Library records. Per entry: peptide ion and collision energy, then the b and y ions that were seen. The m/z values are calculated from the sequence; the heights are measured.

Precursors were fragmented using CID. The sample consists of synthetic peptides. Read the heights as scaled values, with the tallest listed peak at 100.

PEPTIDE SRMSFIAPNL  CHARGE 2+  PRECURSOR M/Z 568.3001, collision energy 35
246.145:3 <y2>
343.198:79 <y3>
414.235:43 <y4>
445.731:5 <b8^2>
462.213:2 <b4>
502.753:15 <b9^2>
524.784:2 <y9^2>
527.319:3 <y5>
609.281:5 <b5>
674.387:1 <y6>
722.365:45 <b6>
793.403:100 <b7>
890.455:2 <b8>
892.460:7 <y8>
1004.498:2 <b9>

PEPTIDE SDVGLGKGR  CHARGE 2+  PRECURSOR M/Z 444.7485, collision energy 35
175.119:3 <y1>
203.066:3 <b2>
232.140:4 <y2>
265.674:5 <y5^2>
294.185:15 <y6^2>
302.135:2 <b3>
343.719:100 <y7^2>
359.156:6 <b4>
360.235:5 <y3>
401.233:5 <y8^2>
417.257:59 <y4>
472.240:4 <b5>
529.262:1 <b6>
530.341:9 <y5>
587.362:34 <y6>
686.431:5 <y7>

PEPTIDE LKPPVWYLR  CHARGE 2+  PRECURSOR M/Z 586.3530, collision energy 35
242.186:7 <b2>
465.763:100 <y7^2>
833.467:2 <y6>
930.520:45 <y7>

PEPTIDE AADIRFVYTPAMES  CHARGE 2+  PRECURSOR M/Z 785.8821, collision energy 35
366.133:4 <y3>
527.294:5 <b5>
534.223:66 <y5>
567.801:2 <b10^2>
603.319:9 <b11^2>
635.271:38 <y6>
657.332:1 <y11^2>
668.840:12 <b12^2>
674.362:2 <b6>
714.845:1 <y12^2>
733.361:66 <b13^2>
750.364:1 <y13^2>
773.430:17 <b7>
798.334:7 <y7>
897.402:1 <y8>
936.494:54 <b8>
1037.542:100 <b9>
1044.471:4 <y9>
1200.572:2 <y10>
1205.631:9 <b11>
1336.672:12 <b12>

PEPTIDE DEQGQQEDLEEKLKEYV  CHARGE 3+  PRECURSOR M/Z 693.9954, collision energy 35
245.077:5 <b2>
281.150:2 <y2>
373.135:4 <b3>
430.157:2 <b4>
454.758:1 <y7^2>
519.279:2 <y8^2>
538.287:2 <y4>
558.215:5 <b5>
575.821:3 <y9^2>
633.335:7 <y10^2>
651.371:3 <y5>
697.856:2 <y11^2>
761.885:22 <y12^2>
779.466:1 <y6>
825.915:9 <y13^2>
835.897:1 <b14^2>
854.425:100 <y14^2>
900.418:3 <b15^2>
908.509:1 <y7>
918.455:38 <y15^2>
930.344:1 <b8>
981.950:6 <b16^2>
982.976:2 <y16^2>